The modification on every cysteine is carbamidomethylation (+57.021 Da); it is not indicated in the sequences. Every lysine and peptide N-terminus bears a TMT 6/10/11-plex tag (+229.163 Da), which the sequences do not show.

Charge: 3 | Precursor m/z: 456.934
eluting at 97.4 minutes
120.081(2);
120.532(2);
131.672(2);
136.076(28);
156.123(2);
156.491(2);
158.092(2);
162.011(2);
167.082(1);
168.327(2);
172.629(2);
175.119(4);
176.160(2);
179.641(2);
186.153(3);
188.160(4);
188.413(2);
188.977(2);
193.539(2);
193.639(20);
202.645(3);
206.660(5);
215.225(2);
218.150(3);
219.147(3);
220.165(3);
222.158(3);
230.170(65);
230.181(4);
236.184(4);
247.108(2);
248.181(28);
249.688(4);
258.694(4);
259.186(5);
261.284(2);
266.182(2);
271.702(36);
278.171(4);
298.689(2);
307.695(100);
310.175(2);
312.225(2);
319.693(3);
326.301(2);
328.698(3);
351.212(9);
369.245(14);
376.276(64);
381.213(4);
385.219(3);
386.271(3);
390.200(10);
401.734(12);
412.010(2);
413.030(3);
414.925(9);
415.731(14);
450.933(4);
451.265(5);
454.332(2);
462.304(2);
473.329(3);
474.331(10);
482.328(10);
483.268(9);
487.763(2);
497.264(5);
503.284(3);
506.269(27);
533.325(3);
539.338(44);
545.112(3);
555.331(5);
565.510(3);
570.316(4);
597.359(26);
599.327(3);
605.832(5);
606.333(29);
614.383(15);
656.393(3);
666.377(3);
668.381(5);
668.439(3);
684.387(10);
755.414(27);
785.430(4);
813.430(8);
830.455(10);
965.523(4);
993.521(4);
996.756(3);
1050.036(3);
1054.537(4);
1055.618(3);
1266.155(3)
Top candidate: RLDSEYK
Confidence in the match: firm, 98%
Modifications: only the fixed ones; Elemental formula: C55[13C]8H103N13[15N]2O18; Monoisotopic mass: 1367.7815 Da; Matched intensity: 57%; Cleavages seen: 5 of 6; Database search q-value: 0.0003; Protein match: Transmembrane protein 19 (TMEM19, Q96HH6); Residues: 120-126; Protein's organism: Homo sapiens; Measured neutral mass: 1367.780 Da
Assigned peaks:
mz,ion
307.695,b3(2+)
230.170,whole tag
376.276,y1
539.338,y2
136.076,imm Y
755.414,y4
597.359,b3-NH3
193.639,b1(2+)
614.383,b3
415.731,b5(2+)
482.328,b2-NH3
684.387,b4-NH3
830.455,b5
351.212,b4(2+)
813.430,b5-NH3
451.265,p-H2O(3+)+i
668.381,y3
497.264,b6(2+)
450.933,p-H2O(3+)
965.523,a6
993.521,b6
386.271,b1
298.689,b3-H2O(2+)

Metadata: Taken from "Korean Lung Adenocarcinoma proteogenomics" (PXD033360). The sample material stems from Homo sapiens. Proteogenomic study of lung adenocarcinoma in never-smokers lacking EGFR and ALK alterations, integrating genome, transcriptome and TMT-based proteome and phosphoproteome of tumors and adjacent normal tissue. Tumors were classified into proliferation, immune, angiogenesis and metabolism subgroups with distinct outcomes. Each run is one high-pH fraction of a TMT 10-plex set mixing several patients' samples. Sample details: material: lung tissue; clinical group: never-smoker lung adenocarcinoma without EGFR or ALK alteration; extract: tryptic peptides, high-pH reversed-phase fraction, global proteome; fraction: 18. The digest was prepared with trypsin. The instrument was Q Exactive, and the fragmentation method was HCD.